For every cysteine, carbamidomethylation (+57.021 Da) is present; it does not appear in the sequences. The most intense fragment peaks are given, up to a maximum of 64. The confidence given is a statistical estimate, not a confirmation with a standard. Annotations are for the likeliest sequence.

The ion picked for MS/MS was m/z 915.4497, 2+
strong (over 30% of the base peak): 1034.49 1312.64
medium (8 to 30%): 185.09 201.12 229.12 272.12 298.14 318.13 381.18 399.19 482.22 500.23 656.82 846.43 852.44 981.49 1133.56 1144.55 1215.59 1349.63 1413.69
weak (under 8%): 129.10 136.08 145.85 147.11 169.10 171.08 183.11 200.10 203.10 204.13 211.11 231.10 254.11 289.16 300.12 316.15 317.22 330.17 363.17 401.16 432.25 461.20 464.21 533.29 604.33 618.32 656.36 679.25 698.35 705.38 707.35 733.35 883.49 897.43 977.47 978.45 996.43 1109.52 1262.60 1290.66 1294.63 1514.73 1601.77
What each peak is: 129.10 is y1-H2O, 136.08 is Y immonium, 147.11 is y1, 169.10 is int(PA), 201.12 is a2, 204.13 is y2, 211.11 is b2-H2O, 229.12 is b2, 298.14 is b3-H2O, 316.15 is b3, 317.22 is y3, 330.17 is int(TDL), 399.19 is b4-H2O, 432.25 is y4, 461.20 is int(PAYE), 500.23 is b5-H2O, 533.29 is y5, 604.33 is y6, 656.82 is y12++, 698.35 is y13-H2O++, 705.38 is y7, 707.35 is y13++, 852.44 is y8, 978.45 is b9, 981.49 is y9, 1144.55 is y10, 1215.59 is y11, 1294.63 is y12-H2O, 1312.64 is y12, 1413.69 is y13, 1514.73 is y14, 1601.77 is y15
Leading candidate: EVSTTPAYEFTATDLGK (confidence 0.90)
PTMs: none
Formula: C81H124N18O30
Theoretical neutral mass: 1828.8731 Da
Mass error: +6.4 ppm
Explained intensity: 59%
Bonds covered: 15 of 16
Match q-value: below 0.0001
Likely co-fragmented peptide: TTDYSEVGMLDETVGGR, 2+, precursor 915.41. Ions: 203.10 is b2, 289.16 is y3, 318.13 is b3, 618.32 is y6, 733.35 is y7, 846.43 is y8, 977.47 is y9, 1034.49 is y10, 1133.56 is y11, 1262.60 is y12, 1349.63 is y13

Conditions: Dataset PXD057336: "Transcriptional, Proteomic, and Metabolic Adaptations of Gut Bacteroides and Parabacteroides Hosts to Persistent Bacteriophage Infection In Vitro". The digesting enzyme was trypsin. The spectra come from Orbitrap Exploris 480, and fragmentation was by HCD.